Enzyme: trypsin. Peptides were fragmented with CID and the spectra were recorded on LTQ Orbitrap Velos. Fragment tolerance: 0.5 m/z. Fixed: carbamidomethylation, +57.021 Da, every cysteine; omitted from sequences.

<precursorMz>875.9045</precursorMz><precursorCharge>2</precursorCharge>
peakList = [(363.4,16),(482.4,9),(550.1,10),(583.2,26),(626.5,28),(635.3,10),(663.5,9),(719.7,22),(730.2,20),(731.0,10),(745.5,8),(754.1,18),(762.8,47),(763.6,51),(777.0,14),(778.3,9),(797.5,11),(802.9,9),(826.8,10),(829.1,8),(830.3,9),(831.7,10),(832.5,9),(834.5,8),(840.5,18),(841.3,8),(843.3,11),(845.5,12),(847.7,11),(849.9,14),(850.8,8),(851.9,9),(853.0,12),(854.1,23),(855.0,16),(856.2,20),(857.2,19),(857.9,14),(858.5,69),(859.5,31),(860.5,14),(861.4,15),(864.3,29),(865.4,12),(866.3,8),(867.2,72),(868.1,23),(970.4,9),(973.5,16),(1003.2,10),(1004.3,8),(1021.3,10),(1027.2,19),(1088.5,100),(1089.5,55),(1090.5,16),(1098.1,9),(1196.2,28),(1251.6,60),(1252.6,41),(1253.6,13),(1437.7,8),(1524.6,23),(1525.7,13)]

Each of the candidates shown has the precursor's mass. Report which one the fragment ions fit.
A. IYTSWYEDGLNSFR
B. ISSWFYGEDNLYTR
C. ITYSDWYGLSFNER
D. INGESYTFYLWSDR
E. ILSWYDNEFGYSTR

Answer: E
Tally of matched b and y ions: 0 for A, 2 for B, 0 for C, 1 for D and 15 for E.

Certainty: 99%
Assignments: y9 = 1088.5, prec-H2O 2+ = 867.2, y10 = 1251.6, y9 13C = 1089.5, y12 2+ = 762.8, y10 13C = 1252.6, y10 2+ = 626.5, y5 = 583.2, y12 = 1524.6, y8 = 973.5, y12 13C = 1525.7, a5 = 635.3, b8 = 1021.3, b5 = 663.5, b6 = 778.3, b4-H2O = 482.4, y11 = 1437.7